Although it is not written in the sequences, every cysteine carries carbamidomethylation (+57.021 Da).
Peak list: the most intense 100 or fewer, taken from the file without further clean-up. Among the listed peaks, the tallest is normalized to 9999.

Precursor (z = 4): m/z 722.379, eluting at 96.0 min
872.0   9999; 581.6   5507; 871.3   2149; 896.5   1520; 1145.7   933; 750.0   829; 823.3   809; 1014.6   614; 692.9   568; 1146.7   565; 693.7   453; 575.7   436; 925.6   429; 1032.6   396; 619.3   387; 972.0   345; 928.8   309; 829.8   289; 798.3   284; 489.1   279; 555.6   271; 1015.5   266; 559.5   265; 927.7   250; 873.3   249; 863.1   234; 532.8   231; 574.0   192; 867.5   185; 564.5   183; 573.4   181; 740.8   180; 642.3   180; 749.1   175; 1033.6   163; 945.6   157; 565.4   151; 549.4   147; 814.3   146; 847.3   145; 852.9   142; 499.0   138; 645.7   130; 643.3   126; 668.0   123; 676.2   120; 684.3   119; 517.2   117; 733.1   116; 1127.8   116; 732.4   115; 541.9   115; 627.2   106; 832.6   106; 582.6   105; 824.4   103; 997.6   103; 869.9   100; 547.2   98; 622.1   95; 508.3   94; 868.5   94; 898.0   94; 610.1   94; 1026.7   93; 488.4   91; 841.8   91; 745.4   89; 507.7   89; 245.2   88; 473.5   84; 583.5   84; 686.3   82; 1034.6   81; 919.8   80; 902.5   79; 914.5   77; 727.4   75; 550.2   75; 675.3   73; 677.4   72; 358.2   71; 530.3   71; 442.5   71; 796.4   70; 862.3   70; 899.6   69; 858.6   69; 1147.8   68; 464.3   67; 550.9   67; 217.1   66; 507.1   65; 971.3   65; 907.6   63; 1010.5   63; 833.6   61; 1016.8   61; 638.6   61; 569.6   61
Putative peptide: LSSLSKTDISLPFITADATGPKHINME, probability 99%
Monoisotopic mass: 2885.4845 Da | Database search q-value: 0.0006 | Protein match: Iron-sulfur cluster biogenesis chaperone, mitochondrial (ssc1, P22774) | Precursor neutral mass: 2885.487 Da | Order not shown by the fragments: L1-S2, S3-S10, F13-I14, T15-T19, G20-E27
What each peak is:
y16³⁺ 581.6
y16²⁺ 871.3
y25³⁺ 896.5
b11 1145.7
y15²⁺ 823.3
b10-H2O 1014.6
y13²⁺ 692.9
b11 M+1 1146.7
y8 925.6
b10 1032.6
y17³⁺ 619.3
b10 M+1 1033.6

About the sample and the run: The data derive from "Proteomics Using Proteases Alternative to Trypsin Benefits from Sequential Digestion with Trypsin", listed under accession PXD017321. The sample was obtained from Schizosaccharomyces pombe OY26. Recorded for this sample: strain: oy26; material: whole cell lysate; extract: in-gel digest with GluC. Protease: Glu-C. Fragmentation by CID; spectra measured on LTQ Orbitrap Elite. Fragment tolerance: 0.5 m/z.